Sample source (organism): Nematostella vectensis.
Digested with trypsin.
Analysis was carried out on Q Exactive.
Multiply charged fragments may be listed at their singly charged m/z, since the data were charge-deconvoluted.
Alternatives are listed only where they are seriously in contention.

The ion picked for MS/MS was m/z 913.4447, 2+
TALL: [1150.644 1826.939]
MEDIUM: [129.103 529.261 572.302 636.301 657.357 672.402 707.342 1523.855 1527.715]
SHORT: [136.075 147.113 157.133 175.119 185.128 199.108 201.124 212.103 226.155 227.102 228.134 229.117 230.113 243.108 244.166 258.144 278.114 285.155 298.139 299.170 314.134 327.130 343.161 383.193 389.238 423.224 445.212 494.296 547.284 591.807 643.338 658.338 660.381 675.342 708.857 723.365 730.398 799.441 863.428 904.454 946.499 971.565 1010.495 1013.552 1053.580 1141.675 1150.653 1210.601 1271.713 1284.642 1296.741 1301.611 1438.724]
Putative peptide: AINPESGFFGVAPGTSM(ox)K (very likely); AINPESGFFGVAP(ox)GTSMK (long shot)
Calculated mass: 1824.8716 Da; Error: +1.8 ppm; Bond coverage: 8 of 17; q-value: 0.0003; Species: Nematostella vectensis; Residues whose order the peaks leave open: A1-I2, P4-E5, S6-F8, G10-V11, P13-M17
Fragment ions for the leading candidate:
129.103  y1-H2O+
147.113  y1+
157.133  a2+
185.128  b2+
228.134  int. GVA
299.170  b3+
314.134  int. PES
343.161  int. PGTS
572.302  y6-CH4SO+
636.301  y6+
643.338  y7-CH4SO+
707.342  y7+
863.428  y9+
946.499  y10-CH4SO+
1010.495  y10+
1301.611  y13+
1527.715  y15+